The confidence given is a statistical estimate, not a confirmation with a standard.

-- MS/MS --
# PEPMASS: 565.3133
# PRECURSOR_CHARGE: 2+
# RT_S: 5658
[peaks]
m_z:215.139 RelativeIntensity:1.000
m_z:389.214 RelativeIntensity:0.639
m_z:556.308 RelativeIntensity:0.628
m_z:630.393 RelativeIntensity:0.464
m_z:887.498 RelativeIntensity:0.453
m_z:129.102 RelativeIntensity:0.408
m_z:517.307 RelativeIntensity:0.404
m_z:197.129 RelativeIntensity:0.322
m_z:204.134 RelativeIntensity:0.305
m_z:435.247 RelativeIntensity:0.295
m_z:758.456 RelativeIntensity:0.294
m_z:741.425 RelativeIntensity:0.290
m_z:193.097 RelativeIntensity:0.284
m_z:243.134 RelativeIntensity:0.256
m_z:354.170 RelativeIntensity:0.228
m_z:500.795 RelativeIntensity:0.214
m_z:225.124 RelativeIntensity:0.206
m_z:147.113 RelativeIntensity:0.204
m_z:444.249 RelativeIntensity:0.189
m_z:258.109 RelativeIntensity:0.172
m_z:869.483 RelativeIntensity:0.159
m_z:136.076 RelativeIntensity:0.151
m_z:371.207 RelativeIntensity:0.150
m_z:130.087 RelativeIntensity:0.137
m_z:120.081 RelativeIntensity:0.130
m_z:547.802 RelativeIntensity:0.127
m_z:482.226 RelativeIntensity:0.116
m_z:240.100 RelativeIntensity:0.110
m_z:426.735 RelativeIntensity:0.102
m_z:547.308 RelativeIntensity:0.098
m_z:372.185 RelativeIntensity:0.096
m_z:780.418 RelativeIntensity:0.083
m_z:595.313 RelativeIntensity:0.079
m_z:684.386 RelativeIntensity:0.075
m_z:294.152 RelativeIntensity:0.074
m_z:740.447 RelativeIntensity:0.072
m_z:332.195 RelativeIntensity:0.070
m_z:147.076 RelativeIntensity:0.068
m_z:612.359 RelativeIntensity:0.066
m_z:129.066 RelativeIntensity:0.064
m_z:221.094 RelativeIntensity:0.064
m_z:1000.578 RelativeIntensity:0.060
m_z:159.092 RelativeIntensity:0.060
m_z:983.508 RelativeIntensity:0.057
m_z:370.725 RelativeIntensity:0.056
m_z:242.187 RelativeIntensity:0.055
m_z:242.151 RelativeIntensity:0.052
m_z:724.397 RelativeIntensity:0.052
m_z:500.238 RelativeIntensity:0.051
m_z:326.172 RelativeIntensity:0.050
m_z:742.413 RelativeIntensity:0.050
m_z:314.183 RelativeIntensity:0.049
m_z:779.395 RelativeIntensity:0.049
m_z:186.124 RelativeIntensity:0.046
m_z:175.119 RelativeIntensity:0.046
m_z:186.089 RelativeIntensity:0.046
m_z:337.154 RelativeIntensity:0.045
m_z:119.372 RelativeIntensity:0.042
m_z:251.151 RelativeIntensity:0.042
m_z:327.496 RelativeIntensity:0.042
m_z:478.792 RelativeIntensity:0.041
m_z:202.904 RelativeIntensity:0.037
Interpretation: ELEQLKGQGK
Confidence: 99%
Modifications: none; Monoisotopic mass: 1128.6139 Da; Intensity explained: 78%; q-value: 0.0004; Species: Mus musculus; Specificity: one end was not made by the enzyme; Stretches of unproven order: none
Fragment matches:
215.139 a2
389.214 y4
556.308 prec-H2O²⁺
630.393 y6
887.498 y8
129.102 y1-H2O
517.307 y5
204.134 y2
435.247 y8-H2O²⁺
758.456 y7
741.425 b6
243.134 b2
354.170 b3-H2O
500.795 y9²⁺
225.124 b2-H2O
147.113 y1
444.249 y8²⁺
258.109 internal EQ
869.483 y8-H2O
371.207 b6²⁺
130.087 y1-NH3
482.226 b4-H2O
240.100 internal EQ-H2O
372.185 y4-NH3
780.418 b7-H2O
595.313 b5-H2O
332.195 y3
1000.578 y9
983.508 b9
242.187 internal LK
242.151 internal QL
724.397 b6-NH3
500.238 b4
314.183 y3-H2O
186.124 y2-H2O
186.089 internal GQ

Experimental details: This sample is of Mus musculus origin. The proteins had been digested by trypsin. Instrument: Orbitrap Exploris 480 (fragmentation by HCD).